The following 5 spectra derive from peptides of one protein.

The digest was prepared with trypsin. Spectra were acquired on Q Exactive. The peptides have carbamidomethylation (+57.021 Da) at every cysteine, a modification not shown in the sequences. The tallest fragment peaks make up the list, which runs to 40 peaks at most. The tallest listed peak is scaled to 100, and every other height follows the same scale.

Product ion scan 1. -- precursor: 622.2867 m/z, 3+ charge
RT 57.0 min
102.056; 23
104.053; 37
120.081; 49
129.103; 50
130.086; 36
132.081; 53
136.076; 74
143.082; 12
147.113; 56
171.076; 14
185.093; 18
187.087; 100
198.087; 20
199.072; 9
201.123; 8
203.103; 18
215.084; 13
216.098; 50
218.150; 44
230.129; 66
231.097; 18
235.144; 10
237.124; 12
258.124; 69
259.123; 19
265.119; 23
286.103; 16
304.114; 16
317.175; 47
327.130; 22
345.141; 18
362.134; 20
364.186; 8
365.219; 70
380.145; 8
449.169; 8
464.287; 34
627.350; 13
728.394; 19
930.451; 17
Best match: AWNTEMTTSDTYVFAK [very strong]
Assignments: imm. E = 102.056 | imm. M = 104.053 | imm. F = 120.081 | y1-H2O = 129.103 | y1-NH3 = 130.086 | imm. Y = 136.076 | y1 = 147.113 | int TT-H2O = 185.093 | int NT-H2O = 198.087 | y2-NH3 = 201.123 | int TT = 203.103 | int NT = 216.098 | y2 = 218.150 | a2 = 230.129 | int TE = 231.097 | int TY-CO = 237.124 | b2 = 258.124 | int TY = 265.119 | int TSD-H2O = 286.103 | int TSD = 304.114 | int NTE-H2O = 327.130 | int NTE = 345.141 | int DTY-H2O = 362.134 | int TYV = 364.186 | y3 = 365.219 | int DTY = 380.145 | y4 = 464.287 | y5 = 627.350 | y6 = 728.394 | y8 = 930.451

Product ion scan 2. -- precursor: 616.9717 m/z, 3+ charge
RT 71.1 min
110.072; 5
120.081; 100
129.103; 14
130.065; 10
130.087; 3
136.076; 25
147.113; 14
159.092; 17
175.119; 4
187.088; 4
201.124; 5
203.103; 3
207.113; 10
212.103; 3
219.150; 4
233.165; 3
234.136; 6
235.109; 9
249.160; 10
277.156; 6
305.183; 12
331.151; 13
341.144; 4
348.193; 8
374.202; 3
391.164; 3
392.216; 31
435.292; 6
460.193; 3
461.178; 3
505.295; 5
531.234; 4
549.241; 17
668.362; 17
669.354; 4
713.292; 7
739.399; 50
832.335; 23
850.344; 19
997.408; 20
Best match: HPNEAWDFIAYISSAK [very strong]
Assignments: imm. H = 110.072 | imm. F = 120.081 | y1-H2O = 129.103 | y1-NH3 = 130.087 | imm. Y = 136.076 | y1 = 147.113 | imm. W = 159.092 | y2-NH3 = 201.124 | int AY-CO = 207.113 | int PN = 212.103 | int AY = 235.109 | int YI-CO = 249.160 | int YI = 277.156 | y3 = 305.183 | b3-H2O = 331.151 | int PNE = 341.144 | int IAY = 348.193 | y4-H2O = 374.202 | y4 = 392.216 | b4-H2O = 460.193 | b4-NH3 = 461.178 | y5 = 505.295 | b5-H2O = 531.234 | b5 = 549.241 | y6 = 668.362 | int PNEAWD = 713.292 | y7 = 739.399 | b7-H2O = 832.335 | b7 = 850.344 | b8 = 997.408

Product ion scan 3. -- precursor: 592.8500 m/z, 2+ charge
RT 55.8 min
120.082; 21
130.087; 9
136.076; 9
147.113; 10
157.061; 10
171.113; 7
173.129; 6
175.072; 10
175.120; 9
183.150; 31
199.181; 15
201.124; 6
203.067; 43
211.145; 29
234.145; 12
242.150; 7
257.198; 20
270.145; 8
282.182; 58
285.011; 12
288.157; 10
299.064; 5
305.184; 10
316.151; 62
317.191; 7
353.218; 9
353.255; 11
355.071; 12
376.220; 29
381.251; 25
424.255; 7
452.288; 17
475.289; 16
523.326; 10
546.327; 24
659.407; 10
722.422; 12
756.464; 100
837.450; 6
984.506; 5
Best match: SDLLPLAVAASK [very strong]
Assignments: y1-NH3 = 130.087 | y1 = 147.113 | int AV = 171.113 | a2 = 175.072 | int LP-CO = 183.150 | b2 = 203.067 | int LP = 211.145 | y2 = 234.145 | int AVA = 242.150 | int PLA = 282.182 | a3 = 288.157 | y3 = 305.184 | b3 = 316.151 | y4 = 376.220 | int PLAV = 381.251 | int PLAVA = 452.288 | y5 = 475.289 | int PLAVAA = 523.326 | y6 = 546.327 | y7 = 659.407 | y8 = 756.464

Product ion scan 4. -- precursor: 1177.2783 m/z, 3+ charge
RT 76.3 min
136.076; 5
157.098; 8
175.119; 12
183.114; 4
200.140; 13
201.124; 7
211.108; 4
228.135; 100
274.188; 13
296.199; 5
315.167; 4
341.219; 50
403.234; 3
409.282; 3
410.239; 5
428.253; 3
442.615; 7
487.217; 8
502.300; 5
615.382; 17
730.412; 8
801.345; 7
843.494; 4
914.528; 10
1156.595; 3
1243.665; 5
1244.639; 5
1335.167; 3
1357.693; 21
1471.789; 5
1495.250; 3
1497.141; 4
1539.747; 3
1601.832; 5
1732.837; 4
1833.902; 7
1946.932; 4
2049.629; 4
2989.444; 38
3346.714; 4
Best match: INLISPPYEQADNKLTMMLNSNQALDIVEVR [strong]; alternatively INLSIPPYEQADNKLTMMLNSNQALDIVEVR [very weak]
Assignments for the first candidate: imm. Y = 136.076 | y1 = 175.119 | int IS-H2O = 183.114 | a2 = 200.140 | int IS = 201.124 | b2-NH3 = 211.108 | b2 = 228.135 | y2 = 274.188 | int LNS = 315.167 | b3 = 341.219 | y3 = 403.234 | int NLIS = 428.253 | int PPYE = 487.217 | y4 = 502.300 | y5 = 615.382 | y6 = 730.412 | y7 = 843.494 | y8 = 914.528 | y11 = 1243.665 | b24-H2O++ = 1335.167 | y12 = 1357.693 | y26++ = 1495.250 | y14 = 1601.832 | y16 = 1833.902 | y26 = 2989.444

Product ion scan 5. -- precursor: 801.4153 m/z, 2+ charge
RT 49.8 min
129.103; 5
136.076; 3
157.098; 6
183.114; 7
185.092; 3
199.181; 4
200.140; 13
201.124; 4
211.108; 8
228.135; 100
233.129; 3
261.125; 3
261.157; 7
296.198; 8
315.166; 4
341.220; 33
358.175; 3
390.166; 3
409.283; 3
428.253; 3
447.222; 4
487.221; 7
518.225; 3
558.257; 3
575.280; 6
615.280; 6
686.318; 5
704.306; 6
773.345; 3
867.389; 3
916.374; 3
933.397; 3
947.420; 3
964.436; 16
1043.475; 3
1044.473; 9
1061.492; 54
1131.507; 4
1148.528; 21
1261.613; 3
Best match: INLISPPYEQADNK [very strong]
Assignments: y1-H2O = 129.103 | imm. Y = 136.076 | int SP-CO = 157.098 | int IS-H2O = 183.114 | int SP = 185.092 | a2 = 200.140 | int IS = 201.124 | b2-NH3 = 211.108 | b2 = 228.135 | int PY-CO = 233.129 | int PY = 261.125 | y2 = 261.157 | b3 = 341.220 | y3-H2O = 358.175 | int PYE = 390.166 | int NLIS = 428.253 | y4 = 447.222 | int PPYE = 487.221 | int PYEQ = 518.225 | y5-NH3 = 558.257 | y5 = 575.280 | int PPYEQ = 615.280 | y6-H2O = 686.318 | y7 = 867.389 | y8-NH3 = 947.420 | y8 = 964.436 | y9-H2O = 1043.475 | y9-NH3 = 1044.473 | y9 = 1061.492 | y10-NH3 = 1131.507 | y10 = 1148.528 | y11 = 1261.613

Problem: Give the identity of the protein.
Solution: Sugar ABC transporter substrate-binding protein (FUT82_05780, A0AAE6M7A2, Treponema phagedenis).

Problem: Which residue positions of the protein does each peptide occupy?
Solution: INLISPPYEQADNK (65-78), INLISPPYEQADNKLTMMLNSNQALDIVEVR (65-95), SDLLPLAVAASK (122-133), HPNEAWDFIAYISSAK (321-336), AWNTEMTTSDTYVFAK (368-383).

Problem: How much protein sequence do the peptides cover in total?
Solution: That is 75 of 425 residues, so 18%.